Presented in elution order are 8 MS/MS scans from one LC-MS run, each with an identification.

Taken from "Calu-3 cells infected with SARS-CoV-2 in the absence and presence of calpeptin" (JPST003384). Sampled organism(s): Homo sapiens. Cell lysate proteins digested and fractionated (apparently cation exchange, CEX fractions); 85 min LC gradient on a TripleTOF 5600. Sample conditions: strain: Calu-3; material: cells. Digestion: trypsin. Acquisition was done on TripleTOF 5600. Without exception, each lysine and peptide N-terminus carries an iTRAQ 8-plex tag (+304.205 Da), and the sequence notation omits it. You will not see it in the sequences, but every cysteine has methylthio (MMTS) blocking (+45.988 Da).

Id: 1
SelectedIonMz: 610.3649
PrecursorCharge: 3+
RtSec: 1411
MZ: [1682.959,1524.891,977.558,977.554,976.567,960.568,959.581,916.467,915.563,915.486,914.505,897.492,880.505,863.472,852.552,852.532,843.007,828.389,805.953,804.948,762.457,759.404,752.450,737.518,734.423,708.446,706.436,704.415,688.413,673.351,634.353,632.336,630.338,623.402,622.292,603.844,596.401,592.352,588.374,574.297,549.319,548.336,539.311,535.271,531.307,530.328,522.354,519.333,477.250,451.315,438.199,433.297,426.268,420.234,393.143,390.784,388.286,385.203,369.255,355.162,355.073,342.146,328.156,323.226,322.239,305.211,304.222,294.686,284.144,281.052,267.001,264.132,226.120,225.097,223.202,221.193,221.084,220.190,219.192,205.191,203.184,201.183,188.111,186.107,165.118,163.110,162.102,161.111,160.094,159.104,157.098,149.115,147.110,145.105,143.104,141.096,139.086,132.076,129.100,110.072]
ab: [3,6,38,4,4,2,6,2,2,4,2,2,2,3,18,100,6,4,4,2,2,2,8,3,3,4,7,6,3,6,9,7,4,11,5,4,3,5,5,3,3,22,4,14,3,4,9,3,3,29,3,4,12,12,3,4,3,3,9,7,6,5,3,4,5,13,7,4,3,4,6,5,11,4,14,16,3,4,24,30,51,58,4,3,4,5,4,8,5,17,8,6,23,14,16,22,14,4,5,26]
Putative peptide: KDPQETAK (very high, 99%)
Formula: C59[13C]21H137N20[15N]3O24 | Share of listed intensity explained: 26% | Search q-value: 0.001 | Protein match: Major vault protein (MVP, Q14764)
Ion assignments:
y1+	451.315
y2+	522.354
y3+	623.402
y4+	752.450
y5+	880.505
y6+	977.558
b1+	737.518
b1++	369.255
b2+	852.532
b5++	603.844
y4-H2O+	734.423
y5-NH3+	863.472
b4-H2O++	530.328
int. PQE	355.162
intact tag	305.211

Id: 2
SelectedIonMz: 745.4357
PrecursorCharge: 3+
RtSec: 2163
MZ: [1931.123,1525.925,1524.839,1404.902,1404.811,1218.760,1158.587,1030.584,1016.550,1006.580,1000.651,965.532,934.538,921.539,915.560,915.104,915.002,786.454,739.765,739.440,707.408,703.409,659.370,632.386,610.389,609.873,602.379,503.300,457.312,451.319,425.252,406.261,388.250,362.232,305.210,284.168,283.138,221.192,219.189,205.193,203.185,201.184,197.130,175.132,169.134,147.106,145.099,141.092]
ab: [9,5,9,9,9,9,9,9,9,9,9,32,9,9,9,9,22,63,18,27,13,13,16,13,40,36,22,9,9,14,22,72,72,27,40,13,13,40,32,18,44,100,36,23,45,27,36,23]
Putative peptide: TPVIDADKPVSSQLR (very high, 99%)
Formula: C84[13C]14H168N26[15N]2O30 | Share of listed intensity explained: 27% | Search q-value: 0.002 | Protein match: Cytoplasmic dynein 1 heavy chain 1 (DYNC1H1, Q14204)
Ion assignments:
y4+	503.300
y7+	786.454
y8+	1218.760
y8++	609.873
y10+	1404.811
b1+	406.261
b3+	602.379
b7+	1016.550
b14++	1030.584
b13-NH3++	965.532
prec-H2O+++	739.440
prec-NH3+++	739.765

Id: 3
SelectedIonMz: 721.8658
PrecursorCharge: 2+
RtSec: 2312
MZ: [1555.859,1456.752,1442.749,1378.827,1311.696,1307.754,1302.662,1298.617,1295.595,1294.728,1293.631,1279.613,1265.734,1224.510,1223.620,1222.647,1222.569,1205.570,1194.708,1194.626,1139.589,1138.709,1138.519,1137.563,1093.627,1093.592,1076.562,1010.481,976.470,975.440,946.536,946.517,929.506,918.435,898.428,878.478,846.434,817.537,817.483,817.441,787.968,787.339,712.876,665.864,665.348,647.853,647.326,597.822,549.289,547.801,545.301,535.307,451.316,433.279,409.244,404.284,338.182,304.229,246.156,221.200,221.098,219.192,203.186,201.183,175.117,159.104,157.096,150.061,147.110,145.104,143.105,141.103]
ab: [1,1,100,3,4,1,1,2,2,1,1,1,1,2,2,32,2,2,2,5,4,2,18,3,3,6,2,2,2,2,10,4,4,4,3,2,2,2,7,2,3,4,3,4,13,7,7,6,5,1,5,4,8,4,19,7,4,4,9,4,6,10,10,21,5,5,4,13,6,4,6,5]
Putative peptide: QRIDEFEAM (high, 95%)
Formula: C55[13C]7H99N16[15N]O20S | Share of listed intensity explained: 22% | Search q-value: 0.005 | Protein match: Radixin (RDX, P35241)
Ion assignments:
y1+	150.061
y2+	221.098
y8+	1010.481
b1+	433.279
b4+	817.483
b4++	409.244
b5+	946.517
b6+	1093.592
b7+	1222.647
b5-NH3+	929.506
b6-NH3+	1076.562
prec-H2O++	712.876

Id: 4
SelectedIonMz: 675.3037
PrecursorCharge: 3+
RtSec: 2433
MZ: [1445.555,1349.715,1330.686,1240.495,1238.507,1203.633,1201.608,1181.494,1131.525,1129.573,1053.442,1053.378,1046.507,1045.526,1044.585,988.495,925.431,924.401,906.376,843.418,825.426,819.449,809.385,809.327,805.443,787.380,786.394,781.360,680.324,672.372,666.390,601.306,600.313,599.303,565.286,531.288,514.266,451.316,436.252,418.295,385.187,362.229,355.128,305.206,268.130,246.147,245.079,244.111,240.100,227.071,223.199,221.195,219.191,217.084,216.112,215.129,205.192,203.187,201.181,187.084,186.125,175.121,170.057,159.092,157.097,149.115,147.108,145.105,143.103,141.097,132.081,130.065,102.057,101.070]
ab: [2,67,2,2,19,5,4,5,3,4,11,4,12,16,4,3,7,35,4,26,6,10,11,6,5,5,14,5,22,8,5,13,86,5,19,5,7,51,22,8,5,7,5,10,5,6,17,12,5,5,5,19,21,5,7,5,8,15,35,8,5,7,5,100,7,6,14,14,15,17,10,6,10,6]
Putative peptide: MEDEDEQGWCK (very high, 99%)
Formula: C70[13C]14H130N20[15N]2O29S3 | Share of listed intensity explained: 46% | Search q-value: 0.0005 | Protein match: Protein kinase C and casein kinase substrate in neurons protein 2 (PACSIN2, Q9UNF0)
Ion assignments:
y1+	451.316
y2+	600.313
y3+	786.394
y4+	843.418
b1+	436.252
b2+	565.286
b3+	680.324
b5+	924.401
b6+	1053.442
b7+	1181.494
b8+	1238.507
y3-NH3++	385.187
b5-H2O+	906.376
int. ED-CO	217.084
int. ED	245.079
imm. Q	101.070
imm. W	159.092

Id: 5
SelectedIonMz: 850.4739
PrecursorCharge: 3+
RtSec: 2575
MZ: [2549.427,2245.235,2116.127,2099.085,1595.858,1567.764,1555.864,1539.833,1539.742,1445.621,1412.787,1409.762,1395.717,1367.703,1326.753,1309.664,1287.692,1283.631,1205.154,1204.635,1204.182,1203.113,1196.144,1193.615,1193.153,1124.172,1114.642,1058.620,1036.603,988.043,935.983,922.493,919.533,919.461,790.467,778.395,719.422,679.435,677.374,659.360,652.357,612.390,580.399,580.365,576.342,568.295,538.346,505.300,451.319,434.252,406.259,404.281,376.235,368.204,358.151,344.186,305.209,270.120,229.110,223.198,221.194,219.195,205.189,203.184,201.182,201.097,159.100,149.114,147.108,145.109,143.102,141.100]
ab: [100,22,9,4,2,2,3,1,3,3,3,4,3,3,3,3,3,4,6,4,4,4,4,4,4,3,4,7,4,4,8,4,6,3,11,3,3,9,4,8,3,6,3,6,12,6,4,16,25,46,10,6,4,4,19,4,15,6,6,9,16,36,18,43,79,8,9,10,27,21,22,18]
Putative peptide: EAATLEVERPLPMEVEK (very high, 99%)
Formula: C98[13C]14H189N27[15N]2O35S | Share of listed intensity explained: 22% | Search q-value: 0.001 | Protein match: Hepatoma-derived growth factor (HDGF, P51858)
Ion assignments:
y1+	451.319
y2+	580.365
y3+	679.435
y16+	2116.127
b1+	434.252
b2+	505.300
b4+	677.374
b5+	790.467
b9++	652.357
b14++	935.983
b16+	2099.085
y5-NH3+	922.493
b4-H2O+	659.360
a1+	406.259
intact tag	305.209

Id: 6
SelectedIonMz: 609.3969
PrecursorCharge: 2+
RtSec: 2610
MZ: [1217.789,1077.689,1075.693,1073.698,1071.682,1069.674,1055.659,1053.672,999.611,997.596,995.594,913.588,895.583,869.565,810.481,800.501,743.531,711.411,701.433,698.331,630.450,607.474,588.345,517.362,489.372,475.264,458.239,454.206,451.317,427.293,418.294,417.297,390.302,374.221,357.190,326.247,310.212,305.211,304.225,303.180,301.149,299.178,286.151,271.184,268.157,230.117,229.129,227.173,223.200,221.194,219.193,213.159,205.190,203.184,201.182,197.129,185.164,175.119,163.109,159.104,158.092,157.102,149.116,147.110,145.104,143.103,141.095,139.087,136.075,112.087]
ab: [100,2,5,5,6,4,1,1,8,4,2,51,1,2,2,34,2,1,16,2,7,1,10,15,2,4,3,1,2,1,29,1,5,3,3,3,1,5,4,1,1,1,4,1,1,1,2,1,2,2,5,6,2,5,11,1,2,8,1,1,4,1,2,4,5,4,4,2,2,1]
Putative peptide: LVIITAGAR (very high, 99%)
Formula: C48[13C]7H100N15[15N]O14 | Share of listed intensity explained: 60% | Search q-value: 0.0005
Ion assignments:
y1+	175.119
y3+	303.180
y4+	374.221
y5+	475.264
y6+	588.345
y7+	701.433
y8+	800.501
b1+	418.294
b2+	517.362
b3+	630.450
b4+	743.531
y1-NH3+	158.092
y2-NH3+	229.129
y3-NH3+	286.151
y4-NH3+	357.190
y5-NH3+	458.239
a1+	390.302
a2+	489.372
prec+	1217.789
int. TAGA	301.149
int. VII	326.247
int. VIIT	427.293
imm. R-NH3	112.087
intact tag	305.211

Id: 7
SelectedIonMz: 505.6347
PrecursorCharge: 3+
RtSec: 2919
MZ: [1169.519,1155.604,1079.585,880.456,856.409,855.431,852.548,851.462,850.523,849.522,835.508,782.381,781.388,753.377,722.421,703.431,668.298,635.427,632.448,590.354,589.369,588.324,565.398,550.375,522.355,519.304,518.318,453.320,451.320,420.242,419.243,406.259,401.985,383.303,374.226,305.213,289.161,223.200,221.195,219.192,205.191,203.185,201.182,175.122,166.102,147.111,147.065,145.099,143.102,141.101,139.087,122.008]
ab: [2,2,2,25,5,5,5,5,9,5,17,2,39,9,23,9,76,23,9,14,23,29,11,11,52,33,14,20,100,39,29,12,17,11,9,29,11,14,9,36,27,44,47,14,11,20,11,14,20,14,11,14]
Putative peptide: DVCIVLAK (very high, 99%)
Formula: C53[13C]14H119N15[15N]2O17S2 | Share of listed intensity explained: 38% | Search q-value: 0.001 | Protein match: Charged multivesicular body protein 3 (CHMP3, Q9Y3E7)
Ion assignments:
y1+	451.320
y2+	522.355
b1+	420.242
b2+	519.304
b3+	668.298
b4+	781.388
b5+	880.456
intact tag	305.213

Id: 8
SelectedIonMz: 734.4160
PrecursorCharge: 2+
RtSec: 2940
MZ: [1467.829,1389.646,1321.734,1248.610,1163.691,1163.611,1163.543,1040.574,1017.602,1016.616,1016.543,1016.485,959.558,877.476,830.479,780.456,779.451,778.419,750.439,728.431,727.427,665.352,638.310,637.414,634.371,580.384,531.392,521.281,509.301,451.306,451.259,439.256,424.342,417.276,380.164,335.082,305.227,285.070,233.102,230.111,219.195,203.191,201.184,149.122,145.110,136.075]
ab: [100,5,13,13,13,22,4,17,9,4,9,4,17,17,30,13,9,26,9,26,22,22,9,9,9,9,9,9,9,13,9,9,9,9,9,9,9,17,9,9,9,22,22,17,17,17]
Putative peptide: FGEPVLAGFAR (high, 90%)
Formula: C62[13C]7H106N17[15N]O17 | Share of listed intensity explained: 24% | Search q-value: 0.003 | Protein match: Phosphoribosylformylglycinamidine synthase (PFAS, O15067)
Ion assignments:
y5+	521.281
y6+	634.371
y8+	830.479
y10+	1016.543
b2+	509.301
prec+	1467.829